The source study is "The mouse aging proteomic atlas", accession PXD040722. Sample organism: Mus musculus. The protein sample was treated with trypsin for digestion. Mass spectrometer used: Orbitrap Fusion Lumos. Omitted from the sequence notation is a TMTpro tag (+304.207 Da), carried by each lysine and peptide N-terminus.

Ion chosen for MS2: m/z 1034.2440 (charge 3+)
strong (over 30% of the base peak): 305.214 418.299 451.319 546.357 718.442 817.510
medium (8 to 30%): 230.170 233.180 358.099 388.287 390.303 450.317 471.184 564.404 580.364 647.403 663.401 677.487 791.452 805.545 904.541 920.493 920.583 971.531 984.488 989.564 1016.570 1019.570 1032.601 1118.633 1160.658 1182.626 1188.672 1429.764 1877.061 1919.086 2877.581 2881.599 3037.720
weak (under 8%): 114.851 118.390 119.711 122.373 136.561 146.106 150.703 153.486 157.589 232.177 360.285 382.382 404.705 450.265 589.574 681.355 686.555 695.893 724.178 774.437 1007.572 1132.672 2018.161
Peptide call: LQTAVSQQPNKDVVEQM(ox)EK
Certainty: 99%
Modified residues: oxidation on M17
Explained intensity: 53%
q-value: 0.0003
Stretches of unproven order: P9-D12, V14-M17
Peaks accounted for: 305.214: intact tag, 390.303: a1+, 418.299: b1+, 451.319: y1+, 546.357: b2+, 580.364: y2+, 647.403: b3+, 663.401: y3-CH4SO+, 718.442: b4+, 791.452: y4-CH4SO+, 817.510: b5+, 904.541: b6+, 1019.570: y6-CH4SO+, 1032.601: b7+, 1118.633: y7-CH4SO+, 1160.658: b8+, 1182.626: y7+, 1877.061: y11-CH4SO+, 1919.086: b12+, 2018.161: b13+